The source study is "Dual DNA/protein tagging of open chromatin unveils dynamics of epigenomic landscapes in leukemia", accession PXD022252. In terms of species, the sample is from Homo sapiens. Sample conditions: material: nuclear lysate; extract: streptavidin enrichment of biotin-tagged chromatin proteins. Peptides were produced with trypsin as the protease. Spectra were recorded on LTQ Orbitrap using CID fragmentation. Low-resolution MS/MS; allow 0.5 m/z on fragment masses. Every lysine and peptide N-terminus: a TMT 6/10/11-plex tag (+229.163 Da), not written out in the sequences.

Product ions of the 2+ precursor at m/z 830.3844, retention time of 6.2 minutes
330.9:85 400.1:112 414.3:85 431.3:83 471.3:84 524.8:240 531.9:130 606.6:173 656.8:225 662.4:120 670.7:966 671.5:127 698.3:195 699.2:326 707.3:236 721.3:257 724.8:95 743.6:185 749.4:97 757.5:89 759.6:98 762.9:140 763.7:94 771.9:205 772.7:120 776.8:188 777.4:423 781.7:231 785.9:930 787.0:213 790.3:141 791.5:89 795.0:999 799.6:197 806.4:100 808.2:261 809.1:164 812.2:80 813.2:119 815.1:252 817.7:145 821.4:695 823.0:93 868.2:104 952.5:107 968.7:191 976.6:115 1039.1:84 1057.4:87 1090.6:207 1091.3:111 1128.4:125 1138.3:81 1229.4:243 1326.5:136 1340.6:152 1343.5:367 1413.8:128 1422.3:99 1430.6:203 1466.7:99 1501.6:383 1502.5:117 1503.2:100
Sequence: SNTAGSQSQVETEA with a sodium ion in place of a proton (+21.982 Da) (unlocalised)
Confidence in the match: probable
Competing matches: n/a
Source protein: Peptidyl-prolyl cis-trans isomerase FKBP4 (FKBP4, Q02790)
Location: 446-459
Taxon: Homo sapiens
Explained peaks: 821.4 = precursor-H2O 2+, 1343.5 = y13, 1229.4 = y12, 1090.6 = b9, 698.3 = y6, 1340.6 = b11, 1326.5 = y13-NH3, 1128.4 = y11, 1057.4 = y10, 414.3 = b2-NH3, 471.3 = y4, 431.3 = b2